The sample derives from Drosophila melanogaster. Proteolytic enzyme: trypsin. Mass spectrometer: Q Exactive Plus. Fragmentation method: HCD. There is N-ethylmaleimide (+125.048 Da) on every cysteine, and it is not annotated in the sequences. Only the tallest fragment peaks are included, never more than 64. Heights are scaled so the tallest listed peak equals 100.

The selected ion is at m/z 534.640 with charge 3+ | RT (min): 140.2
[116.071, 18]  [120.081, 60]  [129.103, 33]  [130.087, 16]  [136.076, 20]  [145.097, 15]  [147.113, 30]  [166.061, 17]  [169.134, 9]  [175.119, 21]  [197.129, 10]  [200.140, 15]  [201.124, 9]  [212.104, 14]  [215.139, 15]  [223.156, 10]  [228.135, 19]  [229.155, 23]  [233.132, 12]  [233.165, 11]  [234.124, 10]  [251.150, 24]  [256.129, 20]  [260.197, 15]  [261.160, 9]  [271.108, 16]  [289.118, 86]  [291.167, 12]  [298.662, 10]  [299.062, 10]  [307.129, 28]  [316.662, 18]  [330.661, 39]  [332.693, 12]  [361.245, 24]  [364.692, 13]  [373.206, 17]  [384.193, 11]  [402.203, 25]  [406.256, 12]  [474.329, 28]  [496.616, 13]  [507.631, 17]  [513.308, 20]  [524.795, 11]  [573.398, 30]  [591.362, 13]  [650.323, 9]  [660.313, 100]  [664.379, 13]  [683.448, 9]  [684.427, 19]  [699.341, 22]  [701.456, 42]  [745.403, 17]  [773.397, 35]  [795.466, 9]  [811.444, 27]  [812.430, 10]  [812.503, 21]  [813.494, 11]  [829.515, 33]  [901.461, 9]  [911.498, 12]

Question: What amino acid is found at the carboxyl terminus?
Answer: It is lysine (K).

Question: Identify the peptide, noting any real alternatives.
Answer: M[+15.9949]IRDQIQQVLTIK - 0.99

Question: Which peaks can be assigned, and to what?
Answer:
147.113	y1
260.197	y2
361.245	y3
474.329	y4
573.398	y5
701.456	y6
829.515	y7
660.313	b5
330.661	b5++
773.397	b6
901.461	b7
129.103	y1-H2O
130.087	y1-NH3
229.155	y4-NH3++
683.448	y6-H2O
684.427	y6-NH3
406.256	y7-H2O++
197.129	b2-CH4SO
233.132	a2
745.403	a6
513.308	p-CH4SO+++

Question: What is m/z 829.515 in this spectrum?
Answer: m/z 829.515 = y7; the last 7 residues (QQVLTIK), charge 1+.

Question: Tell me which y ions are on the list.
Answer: y1, y2, y3, y4, y5, y6 and y7.

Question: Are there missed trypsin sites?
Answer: 1: after R3.

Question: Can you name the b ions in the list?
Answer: b5, b6 and b7.